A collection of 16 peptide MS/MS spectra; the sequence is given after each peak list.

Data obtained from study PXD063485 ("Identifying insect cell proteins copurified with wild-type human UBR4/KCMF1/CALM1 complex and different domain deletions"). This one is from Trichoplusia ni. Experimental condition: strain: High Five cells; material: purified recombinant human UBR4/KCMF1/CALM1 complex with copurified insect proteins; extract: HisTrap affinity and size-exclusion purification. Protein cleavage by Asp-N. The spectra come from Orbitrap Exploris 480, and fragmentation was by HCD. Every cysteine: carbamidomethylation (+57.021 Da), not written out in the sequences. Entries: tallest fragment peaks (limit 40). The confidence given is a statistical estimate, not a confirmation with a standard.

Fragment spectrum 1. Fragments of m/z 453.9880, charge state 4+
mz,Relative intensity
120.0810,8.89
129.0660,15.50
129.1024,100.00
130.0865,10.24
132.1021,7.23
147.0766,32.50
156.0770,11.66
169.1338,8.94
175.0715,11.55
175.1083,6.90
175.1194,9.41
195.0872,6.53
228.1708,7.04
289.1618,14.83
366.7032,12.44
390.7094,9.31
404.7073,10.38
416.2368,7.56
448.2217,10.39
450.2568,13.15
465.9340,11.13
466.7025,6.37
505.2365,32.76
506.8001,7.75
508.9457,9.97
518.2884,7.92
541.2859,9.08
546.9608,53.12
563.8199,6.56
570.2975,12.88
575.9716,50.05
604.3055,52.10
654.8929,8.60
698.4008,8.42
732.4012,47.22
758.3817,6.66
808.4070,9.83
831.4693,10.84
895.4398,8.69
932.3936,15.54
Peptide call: SSNEARVTHVKVSENR (confidence 0.99)
Formula: C73H125N27O27
Assignments: 175.1194 [y1], 289.1618 [y2], 505.2365 [y4], 604.3055 [y5], 732.4012 [y6], 366.7032 [y6++], 831.4693 [y7], 416.2368 [y7++], 698.4008 [y12++], 465.9340 [y12+++], 508.9457 [y13+++], 546.9608 [y14+++], 575.9716 [y15+++], 175.0715 [b2], 147.0766 [a2], 228.1708 [int. VK]

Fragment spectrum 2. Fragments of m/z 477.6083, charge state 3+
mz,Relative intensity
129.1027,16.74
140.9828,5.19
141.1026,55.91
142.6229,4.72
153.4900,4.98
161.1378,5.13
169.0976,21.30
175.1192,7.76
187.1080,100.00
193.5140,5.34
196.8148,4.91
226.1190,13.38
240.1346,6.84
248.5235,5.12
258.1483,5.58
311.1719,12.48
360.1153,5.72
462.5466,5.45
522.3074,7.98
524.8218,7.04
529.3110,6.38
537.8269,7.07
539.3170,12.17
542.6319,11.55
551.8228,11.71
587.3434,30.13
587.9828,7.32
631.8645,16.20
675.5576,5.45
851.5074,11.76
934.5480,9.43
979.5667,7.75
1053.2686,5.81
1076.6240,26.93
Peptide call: APPQAKAAAKPAAAPA (confidence 0.90)
Formula: C64H107N19O18
Assignments: 187.1080 [y2], 258.1483 [y3], 631.8645 [y14++], 169.0976 [b2], 934.5480 [b10], 551.8228 [b12++], 587.3434 [b13++], 240.1346 [y3-H2O], 311.1719 [y4-H2O], 141.1026 [a2], 226.1190 [int. PQ], 522.3074 [int. PPQAK]

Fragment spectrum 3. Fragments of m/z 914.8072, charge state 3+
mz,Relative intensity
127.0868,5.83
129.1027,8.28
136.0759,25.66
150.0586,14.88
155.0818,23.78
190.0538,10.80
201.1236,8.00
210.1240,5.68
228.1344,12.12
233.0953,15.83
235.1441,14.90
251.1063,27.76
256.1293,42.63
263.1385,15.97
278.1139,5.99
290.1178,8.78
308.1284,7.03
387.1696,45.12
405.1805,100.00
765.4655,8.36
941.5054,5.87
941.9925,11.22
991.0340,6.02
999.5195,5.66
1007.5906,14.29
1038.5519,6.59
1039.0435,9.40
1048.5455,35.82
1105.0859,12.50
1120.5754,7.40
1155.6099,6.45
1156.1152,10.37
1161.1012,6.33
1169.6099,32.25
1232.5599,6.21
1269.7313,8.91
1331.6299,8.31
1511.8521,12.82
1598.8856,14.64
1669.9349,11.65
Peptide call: VYYNEASGGKYVPRAILVDLEPGTM (confidence 0.90)
Formula: C124H192N30O38S
Assignments: 150.0586 [y1], 251.1063 [y2], 308.1284 [y3], 405.1805 [y4], 263.1385 [b2], 1232.5599 [b11], 1331.6299 [b12], 941.5054 [b17++], 991.0340 [b18++], 1048.5455 [b19++], 1105.0859 [b20++], 1169.6099 [b21++], 233.0953 [y2-H2O], 290.1178 [y3-H2O], 387.1696 [y4-H2O], 1161.1012 [b21-NH3++], 235.1441 [a2], 127.0868 [int. PG-CO], 155.0818 [int. PG], 256.1293 [int. PGT], 278.1139 [int. YN], 136.0759 [immonium Y]

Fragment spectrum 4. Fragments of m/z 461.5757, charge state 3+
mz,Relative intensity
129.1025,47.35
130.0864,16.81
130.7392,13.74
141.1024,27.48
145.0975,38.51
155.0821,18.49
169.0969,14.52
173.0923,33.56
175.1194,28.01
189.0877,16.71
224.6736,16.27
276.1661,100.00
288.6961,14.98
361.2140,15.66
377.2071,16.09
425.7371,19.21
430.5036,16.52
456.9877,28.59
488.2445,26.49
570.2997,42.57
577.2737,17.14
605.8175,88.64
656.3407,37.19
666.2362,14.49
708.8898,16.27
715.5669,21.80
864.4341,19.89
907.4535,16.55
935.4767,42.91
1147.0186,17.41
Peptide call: ATAGGARAAPAPDTR (confidence 0.90)
Formula: C56H95N21O20
Assignments: 175.1194 [y1], 276.1661 [y2], 488.2445 [y4], 570.2997 [y12++], 605.8175 [y13++], 173.0923 [b2], 656.3407 [b8], 155.0821 [b2-H2O], 145.0975 [a2], 141.1024 [int. AP-CO], 169.0969 [int. AP]

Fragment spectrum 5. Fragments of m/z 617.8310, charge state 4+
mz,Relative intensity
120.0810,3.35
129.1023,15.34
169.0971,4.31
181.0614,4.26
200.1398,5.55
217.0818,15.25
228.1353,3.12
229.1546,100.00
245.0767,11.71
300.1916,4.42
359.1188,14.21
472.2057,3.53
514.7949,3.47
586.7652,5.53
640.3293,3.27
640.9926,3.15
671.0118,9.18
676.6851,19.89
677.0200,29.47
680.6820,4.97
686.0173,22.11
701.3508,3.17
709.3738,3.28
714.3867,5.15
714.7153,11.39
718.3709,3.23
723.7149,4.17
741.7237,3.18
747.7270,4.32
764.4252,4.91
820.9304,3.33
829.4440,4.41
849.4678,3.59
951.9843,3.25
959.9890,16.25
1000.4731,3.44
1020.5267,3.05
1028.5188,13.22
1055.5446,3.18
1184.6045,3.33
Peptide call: DENIKTKNITEKIEFDHLAPL (confidence 0.99)
Formula: C110H178N28O36
Assignments: 229.1546 [y2], 300.1916 [y3], 245.0767 [b2], 359.1188 [b3], 472.2057 [b4], 701.3508 [b6], 829.4440 [b7], 764.4252 [b13++], 959.9890 [b16++], 640.3293 [b16+++], 1028.5188 [b17++], 686.0173 [b17+++], 723.7149 [b18+++], 217.0818 [a2], 169.0971 [int. AP], 200.1398 [int. NI-CO], 228.1353 [int. NI], 120.0810 [immonium F]

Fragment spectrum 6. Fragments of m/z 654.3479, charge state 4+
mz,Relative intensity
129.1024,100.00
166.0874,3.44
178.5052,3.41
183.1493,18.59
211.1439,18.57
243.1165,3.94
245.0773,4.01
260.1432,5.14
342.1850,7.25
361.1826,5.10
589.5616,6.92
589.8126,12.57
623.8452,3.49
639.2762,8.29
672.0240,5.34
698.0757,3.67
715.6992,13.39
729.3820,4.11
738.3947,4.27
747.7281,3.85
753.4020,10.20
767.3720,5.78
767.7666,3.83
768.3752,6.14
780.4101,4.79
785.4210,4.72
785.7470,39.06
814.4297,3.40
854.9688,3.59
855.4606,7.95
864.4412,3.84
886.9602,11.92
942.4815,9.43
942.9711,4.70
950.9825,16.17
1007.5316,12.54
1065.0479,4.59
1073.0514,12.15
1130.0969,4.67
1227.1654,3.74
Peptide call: MKPLMLQGHERAITQIKYN(deam)REG (confidence 0.85)
Formula: C113H188N34O33S2
Assignments: 361.1826 [y3], 639.2762 [y5], 767.3720 [y6], 886.9602 [y15++], 950.9825 [y16++], 1007.5316 [y17++], 672.0240 [y17+++], 1073.0514 [y18++], 715.6992 [y18+++], 785.7470 [y20+++], 589.5616 [y20++++], 260.1432 [b2], 753.4020 [b13++], 942.4815 [y16-NH3++], 243.1165 [b2-NH3], 342.1850 [int. PLM], 589.8126 [y20++++ M+1]

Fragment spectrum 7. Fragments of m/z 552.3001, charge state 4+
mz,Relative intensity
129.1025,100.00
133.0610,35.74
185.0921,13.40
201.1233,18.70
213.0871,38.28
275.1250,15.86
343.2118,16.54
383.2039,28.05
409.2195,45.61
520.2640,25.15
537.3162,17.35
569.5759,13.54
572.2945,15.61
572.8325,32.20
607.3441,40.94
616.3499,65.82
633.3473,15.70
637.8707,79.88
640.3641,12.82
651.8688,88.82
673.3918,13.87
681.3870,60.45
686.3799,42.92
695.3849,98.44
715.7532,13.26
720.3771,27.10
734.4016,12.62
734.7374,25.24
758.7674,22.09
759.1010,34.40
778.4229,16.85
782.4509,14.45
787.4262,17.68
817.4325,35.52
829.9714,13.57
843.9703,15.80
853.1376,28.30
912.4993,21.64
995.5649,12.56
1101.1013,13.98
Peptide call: DRLPPQRPLASASPSLHHLN (confidence 0.99)
Formula: C96H156N32O28
Assignments: 133.0610 [y1], 383.2039 [y3], 520.2640 [y4], 633.3473 [y5], 720.3771 [y6], 817.4325 [y7], 409.2195 [y7++], 537.3162 [b9++], 572.8325 [b10++], 616.3499 [b11++], 651.8688 [b12++], 695.3849 [b13++], 787.4262 [b15++], 843.9703 [b16++], 912.4993 [b17++], 607.3441 [b11-H2O++], 686.3799 [b13-H2O++], 778.4229 [b15-H2O++], 185.0921 [int. SP], 201.1233 [int. SL], 275.1250 [int. HH], 572.2945 [int. PSLHH]

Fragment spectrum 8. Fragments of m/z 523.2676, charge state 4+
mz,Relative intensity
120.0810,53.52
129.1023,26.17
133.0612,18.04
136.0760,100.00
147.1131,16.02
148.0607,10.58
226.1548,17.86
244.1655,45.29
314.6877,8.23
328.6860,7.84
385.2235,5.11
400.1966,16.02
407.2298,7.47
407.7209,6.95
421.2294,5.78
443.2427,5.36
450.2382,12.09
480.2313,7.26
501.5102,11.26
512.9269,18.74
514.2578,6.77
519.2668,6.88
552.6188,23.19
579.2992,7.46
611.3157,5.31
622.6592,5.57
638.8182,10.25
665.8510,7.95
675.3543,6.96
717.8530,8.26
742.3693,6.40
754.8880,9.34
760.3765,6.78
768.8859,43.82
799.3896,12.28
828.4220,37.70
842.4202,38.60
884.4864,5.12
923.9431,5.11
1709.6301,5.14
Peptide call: SHRKFSAPRHGSMGFYPK (confidence 0.99)
Formula: C94H140N30O23S
Assignments: 147.1131 [y1], 244.1655 [y2], 407.2298 [y3], 611.3157 [y5], 638.8182 [y11++], 717.8530 [y13++], 622.6592 [y16+++], 501.5102 [y17++++], 328.6860 [b5++], 407.7209 [b7++], 421.2294 [b11+++], 450.2382 [b12+++], 768.8859 [b14++], 512.9269 [b14+++], 842.4202 [b15++], 129.1023 [y1-H2O], 226.1548 [y2-H2O], 665.8510 [b12-H2O++], 760.3765 [b14-NH3++], 120.0810 [immonium F], 136.0760 [immonium Y]

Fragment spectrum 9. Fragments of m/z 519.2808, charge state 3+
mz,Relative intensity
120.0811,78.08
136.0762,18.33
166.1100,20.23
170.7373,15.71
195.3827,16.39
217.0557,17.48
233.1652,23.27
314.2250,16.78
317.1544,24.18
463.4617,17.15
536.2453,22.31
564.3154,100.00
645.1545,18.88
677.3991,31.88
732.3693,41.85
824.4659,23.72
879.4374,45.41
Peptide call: DYRTPVFIFERL (confidence 0.90)
Formula: C74H110N18O19
Assignments: 564.3154 [y4], 677.3991 [y5], 824.4659 [y6], 536.2453 [b4], 317.1544 [b5++], 732.3693 [b6], 879.4374 [b7], 120.0811 [immonium F], 136.0762 [immonium Y]

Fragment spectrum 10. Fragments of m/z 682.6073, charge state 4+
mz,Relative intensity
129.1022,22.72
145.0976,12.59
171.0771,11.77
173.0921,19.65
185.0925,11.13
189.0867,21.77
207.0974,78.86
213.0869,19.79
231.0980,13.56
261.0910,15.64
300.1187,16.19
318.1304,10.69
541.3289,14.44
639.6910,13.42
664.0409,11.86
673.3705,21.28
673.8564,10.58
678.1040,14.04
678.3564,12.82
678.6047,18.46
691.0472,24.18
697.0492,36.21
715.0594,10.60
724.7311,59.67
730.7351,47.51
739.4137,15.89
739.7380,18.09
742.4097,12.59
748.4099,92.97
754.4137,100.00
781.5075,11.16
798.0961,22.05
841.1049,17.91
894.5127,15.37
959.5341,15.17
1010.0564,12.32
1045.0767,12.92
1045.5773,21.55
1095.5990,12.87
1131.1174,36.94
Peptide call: AKGRLAALGKDKGKYTEETATAMETS (confidence 0.90)
Formula: C115H195N33O41S
Assignments: 207.0974 [y2], 781.5075 [b8], 541.3289 [b11++], 894.5127 [b17++], 639.6910 [b18+++], 673.3705 [b19+++], 1045.0767 [b20++], 697.0492 [b20+++], 1095.5990 [b21++], 730.7351 [b21+++], 1131.1174 [b22++], 754.4137 [b22+++], 798.0961 [b23+++], 841.1049 [b24+++], 189.0867 [y2-H2O], 318.1304 [y3-H2O], 678.1040 [parent-H2O++++], 678.3564 [parent-NH3++++], 145.0976 [int. TA-CO], 173.0921 [int. TA], 213.0869 [int. TE-H2O], 231.0980 [int. TE], 261.0910 [int. ME], 678.6047 [parent-NH3++++ M+1], 1045.5773 [b20++ M+1]

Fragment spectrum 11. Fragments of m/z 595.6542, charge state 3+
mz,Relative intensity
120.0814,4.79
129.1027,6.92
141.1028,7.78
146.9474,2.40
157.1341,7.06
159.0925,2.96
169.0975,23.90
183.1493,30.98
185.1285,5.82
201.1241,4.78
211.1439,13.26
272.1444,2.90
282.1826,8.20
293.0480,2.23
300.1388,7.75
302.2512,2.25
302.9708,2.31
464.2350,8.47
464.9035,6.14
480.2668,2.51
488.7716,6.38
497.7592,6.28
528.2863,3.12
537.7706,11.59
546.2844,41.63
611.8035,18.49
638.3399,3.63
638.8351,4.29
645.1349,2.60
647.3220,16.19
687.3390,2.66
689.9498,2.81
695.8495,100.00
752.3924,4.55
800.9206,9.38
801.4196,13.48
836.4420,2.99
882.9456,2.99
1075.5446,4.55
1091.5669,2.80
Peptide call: LAPLPAMPPPPERRQD (confidence 0.99)
Formula: C79H129N23O22S
Assignments: 497.7592 [y8++], 1091.5669 [y9], 546.2844 [y9++], 611.8035 [y10++], 647.3220 [y11++], 695.8495 [y12++], 752.3924 [y13++], 800.9206 [y14++], 836.4420 [y15++], 185.1285 [b2], 282.1826 [b3], 537.7706 [y9-NH3++], 687.3390 [y12-NH3++], 157.1341 [a2], 141.1028 [int. AP-CO], 169.0975 [int. AP], 183.1493 [int. PL-CO], 211.1439 [int. PL], 300.1388 [int. PAM], 801.4196 [y14++ M+1]

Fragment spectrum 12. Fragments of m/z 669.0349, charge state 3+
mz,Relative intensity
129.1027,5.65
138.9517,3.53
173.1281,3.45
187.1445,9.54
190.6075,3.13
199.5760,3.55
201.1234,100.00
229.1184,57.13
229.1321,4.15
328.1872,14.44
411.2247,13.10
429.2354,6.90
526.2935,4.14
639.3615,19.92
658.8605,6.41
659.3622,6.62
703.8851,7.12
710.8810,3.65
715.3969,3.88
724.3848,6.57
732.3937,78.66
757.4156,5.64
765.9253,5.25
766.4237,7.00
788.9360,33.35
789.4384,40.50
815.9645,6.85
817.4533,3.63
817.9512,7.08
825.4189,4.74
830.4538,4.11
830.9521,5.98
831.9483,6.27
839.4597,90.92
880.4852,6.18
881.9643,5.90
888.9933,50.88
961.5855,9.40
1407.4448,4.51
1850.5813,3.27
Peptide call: DIVTIGECRPLSKTIRF (confidence 0.90)
Formula: C88H149N25O26S
Assignments: 961.5855 [y8], 639.3615 [y10++], 703.8851 [y11++], 732.3937 [y12++], 788.9360 [y13++], 839.4597 [y14++], 888.9933 [y15++], 229.1184 [b2], 328.1872 [b3], 429.2354 [b4], 830.4538 [y14-H2O++], 830.9521 [y14-NH3++], 880.4852 [y15-NH3++], 411.2247 [b4-H2O], 201.1234 [a2], 789.4384 [y13++ M+1]

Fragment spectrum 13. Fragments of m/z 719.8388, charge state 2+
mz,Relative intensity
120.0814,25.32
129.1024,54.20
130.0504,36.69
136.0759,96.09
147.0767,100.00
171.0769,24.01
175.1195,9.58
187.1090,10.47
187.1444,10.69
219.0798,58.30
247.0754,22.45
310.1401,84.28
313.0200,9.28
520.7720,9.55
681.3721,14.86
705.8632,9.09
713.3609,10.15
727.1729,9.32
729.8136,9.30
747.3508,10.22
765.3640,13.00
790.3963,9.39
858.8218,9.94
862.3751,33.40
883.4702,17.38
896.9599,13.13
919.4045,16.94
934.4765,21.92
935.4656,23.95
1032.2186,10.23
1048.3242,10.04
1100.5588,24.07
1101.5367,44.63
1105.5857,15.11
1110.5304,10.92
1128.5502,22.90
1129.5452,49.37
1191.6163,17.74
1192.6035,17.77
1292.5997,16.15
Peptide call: DMSGLSRN(deam)GPIYQ (confidence 0.99)
Formula: C60H95N17O22S
Assignments: 147.0767 [y1], 310.1401 [y2], 935.4656 [y8], 1105.5857 [y10], 1192.6035 [y11], 247.0754 [b2], 747.3508 [b7], 862.3751 [b8], 919.4045 [b9], 1129.5452 [b11], 1292.5997 [b12], 130.0504 [y1-NH3], 219.0798 [a2], 1101.5367 [a11], 136.0759 [immonium Y]

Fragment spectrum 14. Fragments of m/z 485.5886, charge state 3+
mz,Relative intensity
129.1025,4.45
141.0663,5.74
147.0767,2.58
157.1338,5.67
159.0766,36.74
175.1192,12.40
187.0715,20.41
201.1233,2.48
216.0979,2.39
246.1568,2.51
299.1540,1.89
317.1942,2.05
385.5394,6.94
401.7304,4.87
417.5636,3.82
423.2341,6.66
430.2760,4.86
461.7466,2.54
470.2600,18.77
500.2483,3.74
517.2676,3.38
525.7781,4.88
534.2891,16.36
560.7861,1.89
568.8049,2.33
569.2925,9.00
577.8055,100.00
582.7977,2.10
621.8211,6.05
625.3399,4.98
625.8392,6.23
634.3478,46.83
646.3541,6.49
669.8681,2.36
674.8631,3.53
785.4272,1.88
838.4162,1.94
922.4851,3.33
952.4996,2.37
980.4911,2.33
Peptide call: DALSQHRSELAAR at M+1 (confidence 0.99)
Formula: C59H100N22O21
Assignments: 175.1192 [y1], 246.1568 [y2], 317.1942 [y3], 430.2760 [y4], 646.3541 [y6], 401.7304 [y7++], 470.2600 [y8++], 534.2891 [y9++], 577.8055 [y10++], 385.5394 [y10+++], 634.3478 [y11++], 423.2341 [y11+++], 669.8681 [y12++], 187.0715 [b2], 569.2925 [b10++], 785.4272 [y7-NH3], 922.4851 [y8-NH3], 461.7466 [y8-NH3++], 525.7781 [y9-NH3++], 568.8049 [y10-H2O++], 625.3399 [y11-H2O++], 625.8392 [y11-NH3++], 159.0766 [a2], 201.1233 [int. LS], 216.0979 [int. SQ]

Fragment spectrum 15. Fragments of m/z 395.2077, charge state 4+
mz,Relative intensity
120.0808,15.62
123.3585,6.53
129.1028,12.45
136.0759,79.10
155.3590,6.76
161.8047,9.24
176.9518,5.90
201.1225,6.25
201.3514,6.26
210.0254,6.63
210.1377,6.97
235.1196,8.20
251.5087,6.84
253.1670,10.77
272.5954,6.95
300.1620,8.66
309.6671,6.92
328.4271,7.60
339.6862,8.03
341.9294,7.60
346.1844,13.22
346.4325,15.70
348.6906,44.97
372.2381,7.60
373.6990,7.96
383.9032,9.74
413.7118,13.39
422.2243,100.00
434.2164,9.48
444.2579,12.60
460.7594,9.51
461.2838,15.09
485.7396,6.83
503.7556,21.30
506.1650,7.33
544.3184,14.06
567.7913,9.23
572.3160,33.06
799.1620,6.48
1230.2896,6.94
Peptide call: LRSSQYPHRMRF (confidence 0.90)
Formula: C69H108N24O17S
Assignments: 373.6990 [y5++], 422.2243 [y6++], 503.7556 [y7++], 567.7913 [y8++], 444.2579 [b4], 572.3160 [b5], 413.7118 [y6-NH3++], 253.1670 [b2-NH3], 544.3184 [a5], 235.1196 [int. PH], 120.0808 [immonium F], 136.0759 [immonium Y]

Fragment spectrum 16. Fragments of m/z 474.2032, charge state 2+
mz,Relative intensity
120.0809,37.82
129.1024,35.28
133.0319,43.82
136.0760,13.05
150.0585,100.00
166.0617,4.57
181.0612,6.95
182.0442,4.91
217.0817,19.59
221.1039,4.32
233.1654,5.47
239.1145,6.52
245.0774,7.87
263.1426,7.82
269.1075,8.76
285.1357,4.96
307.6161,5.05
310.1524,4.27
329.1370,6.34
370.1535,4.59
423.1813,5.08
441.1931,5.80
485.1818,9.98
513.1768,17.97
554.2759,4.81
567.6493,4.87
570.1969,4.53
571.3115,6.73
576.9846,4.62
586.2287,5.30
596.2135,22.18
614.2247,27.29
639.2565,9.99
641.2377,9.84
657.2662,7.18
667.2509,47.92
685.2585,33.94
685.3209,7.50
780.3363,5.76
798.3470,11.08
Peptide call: DEMHTALM (confidence 0.99)
Formula: C38H62N10O14S2
Assignments: 150.0585 [y1], 263.1426 [y2], 245.0774 [b2], 513.1768 [b4], 614.2247 [b5], 307.6161 [b5++], 685.2585 [b6], 798.3470 [b7], 554.2759 [y5-H2O], 685.3209 [y6-H2O], 596.2135 [b5-H2O], 667.2509 [b6-H2O], 780.3363 [b7-H2O], 217.0817 [a2], 485.1818 [a4], 586.2287 [a5], 657.2662 [a6], 221.1039 [int. HT-H2O], 239.1145 [int. HT], 269.1075 [int. MH], 310.1524 [int. HTA], 370.1535 [int. MHT], 441.1931 [int. MHTA]